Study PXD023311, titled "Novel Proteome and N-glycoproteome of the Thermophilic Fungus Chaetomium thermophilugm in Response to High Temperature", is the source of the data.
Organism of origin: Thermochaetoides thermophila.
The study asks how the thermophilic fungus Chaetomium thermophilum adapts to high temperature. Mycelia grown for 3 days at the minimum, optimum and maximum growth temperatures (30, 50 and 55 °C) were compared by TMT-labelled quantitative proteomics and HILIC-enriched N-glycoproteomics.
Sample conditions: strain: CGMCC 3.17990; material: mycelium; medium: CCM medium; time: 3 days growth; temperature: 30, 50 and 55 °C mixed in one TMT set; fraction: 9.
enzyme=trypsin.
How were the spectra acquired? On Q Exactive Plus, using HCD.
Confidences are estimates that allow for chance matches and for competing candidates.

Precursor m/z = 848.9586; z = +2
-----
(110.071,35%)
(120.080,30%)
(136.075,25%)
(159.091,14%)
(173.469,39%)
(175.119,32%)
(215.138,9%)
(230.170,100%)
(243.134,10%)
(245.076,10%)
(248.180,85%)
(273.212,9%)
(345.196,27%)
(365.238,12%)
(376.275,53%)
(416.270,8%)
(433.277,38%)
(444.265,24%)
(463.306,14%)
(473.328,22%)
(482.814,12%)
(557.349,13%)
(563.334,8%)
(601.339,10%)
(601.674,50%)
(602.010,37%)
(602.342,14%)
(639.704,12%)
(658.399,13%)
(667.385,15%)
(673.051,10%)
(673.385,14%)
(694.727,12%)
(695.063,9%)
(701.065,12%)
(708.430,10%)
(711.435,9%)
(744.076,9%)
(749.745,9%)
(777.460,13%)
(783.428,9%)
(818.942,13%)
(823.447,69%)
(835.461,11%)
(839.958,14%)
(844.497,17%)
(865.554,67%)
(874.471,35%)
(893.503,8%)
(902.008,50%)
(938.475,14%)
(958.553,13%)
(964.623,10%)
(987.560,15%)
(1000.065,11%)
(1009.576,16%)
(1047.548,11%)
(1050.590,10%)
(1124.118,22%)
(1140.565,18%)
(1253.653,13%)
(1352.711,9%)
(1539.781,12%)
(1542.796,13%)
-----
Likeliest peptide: (+229.16)-DVLTTN(+0.98)LMFSGLR 99%
PTMs: a TMT 6/10/11-plex tag on the N-terminus and deamidation on N6
Molecular formula: C72[13C]4H126N17[15N]O23S
Calculated monoisotopic mass: 1695.9068 Da
Explained intensity: 31%
Bonds covered: 8 of 12
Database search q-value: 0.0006
Species: Chaetomium thermophilum
Precursor neutral mass: 1695.903 Da
Ions assigned: 230.170 is whole tag | 823.447 is y7 | 874.471 is b6 | 175.119 is y1 | 120.080 is imm F | 345.196 is b1 | 444.265 is b2 | 1140.565 is y10 | 987.560 is b7 | 938.475 is y8 | 839.958 is prec-H2O++ | 1253.653 is y11 | 658.399 is b4 | 557.349 is b3 | 416.270 is a2